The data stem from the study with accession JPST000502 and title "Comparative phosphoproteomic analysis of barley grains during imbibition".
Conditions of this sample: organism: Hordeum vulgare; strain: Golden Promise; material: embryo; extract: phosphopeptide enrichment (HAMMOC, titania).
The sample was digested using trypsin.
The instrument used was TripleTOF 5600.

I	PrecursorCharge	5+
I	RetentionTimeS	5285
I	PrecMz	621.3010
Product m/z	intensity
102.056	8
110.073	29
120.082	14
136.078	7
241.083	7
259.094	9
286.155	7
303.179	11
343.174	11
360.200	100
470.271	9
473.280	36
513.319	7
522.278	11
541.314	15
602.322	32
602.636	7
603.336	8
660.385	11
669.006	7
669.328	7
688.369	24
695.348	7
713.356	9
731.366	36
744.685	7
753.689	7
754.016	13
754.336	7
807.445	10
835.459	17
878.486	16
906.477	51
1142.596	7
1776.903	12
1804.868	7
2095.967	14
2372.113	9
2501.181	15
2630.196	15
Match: REIAAFFAHVTHETGHMC(cam)YIEEIGGAR
Conf.: 0.99
Other candidates: none
Modifications: carbamidomethylation on C18 | Elemental formula: C136H204N40O40S2 | Calculated monoisotopic mass: 3101.4600 Da | Precursor mass error: +2.8 ppm | Bonds covered: 16 of 26 | Measured neutral mass: 3101.469 Da | Residues whose order the peaks leave open: R1-E2, I3-A4, T11-H16, M17-C18, G25-R27
Marked peaks: y4 at 360.200, b8 at 906.477, y5 at 473.280, y7 at 731.366, y6 at 602.322, imm. H at 110.073, b6 at 688.369, b7 at 835.459, a8 at 878.486, b21 at 2501.181, b5 at 541.314, b22 at 2630.196, imm. F at 120.082, b18 at 2095.967, a16 at 1776.903, y4-NH3 at 343.174, b9^2+ at 522.278, y3 at 303.179, a6 at 660.385, b20 at 2372.113, y7-H2O at 713.356, b4 at 470.271, internal EE at 259.094, imm. E at 102.056, b19^3+ at 753.689, internal EE-H2O at 241.083, b16 at 1804.868, imm. Y at 136.078, b2 at 286.155, a5 at 513.319, b10 at 1142.596